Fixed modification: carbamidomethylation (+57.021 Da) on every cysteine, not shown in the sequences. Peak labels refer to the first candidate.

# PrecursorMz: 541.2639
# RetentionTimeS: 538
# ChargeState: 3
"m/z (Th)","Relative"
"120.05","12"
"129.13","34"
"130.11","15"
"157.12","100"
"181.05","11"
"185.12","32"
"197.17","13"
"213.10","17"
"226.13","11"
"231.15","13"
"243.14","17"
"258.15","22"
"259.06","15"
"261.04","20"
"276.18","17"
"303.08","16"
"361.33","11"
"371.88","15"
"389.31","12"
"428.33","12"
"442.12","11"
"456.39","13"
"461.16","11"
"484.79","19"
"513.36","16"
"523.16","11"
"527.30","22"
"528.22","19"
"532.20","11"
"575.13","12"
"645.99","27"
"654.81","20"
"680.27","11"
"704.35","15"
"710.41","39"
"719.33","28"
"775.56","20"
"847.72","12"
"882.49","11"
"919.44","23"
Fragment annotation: 129.13 y1-H2O | 157.12 a2 | 185.12 b2 | 258.15 y2-H2O | 276.18 y2 | 389.31 y3 | 575.13 y4 | 654.81 y10²⁺ | 704.35 y5 | 710.41 y11-H2O²⁺ | 719.33 y11²⁺ | 919.44 y7
Rank 1: ALEEMESKEWLEK
Estimated confidence: high
Close rivals: none in contention
Mods: none
Theoretical neutral mass: 1620.7705 Da
Error: -0.4 ppm
Share of listed intensity explained: 46%
Bonds covered: 7 of 12
Observed mass: 1620.770 Da
Order not shown by the fragments: A1-L2, E4-E6, S7-K8, E12-K13

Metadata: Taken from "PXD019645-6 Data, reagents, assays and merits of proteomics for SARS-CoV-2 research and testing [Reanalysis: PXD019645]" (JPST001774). Digestion enzyme: trypsin. The experiment used Orbitrap Fusion Lumos as its mass spectrometer. The fragment scans are low resolution (about ±0.5 m/z).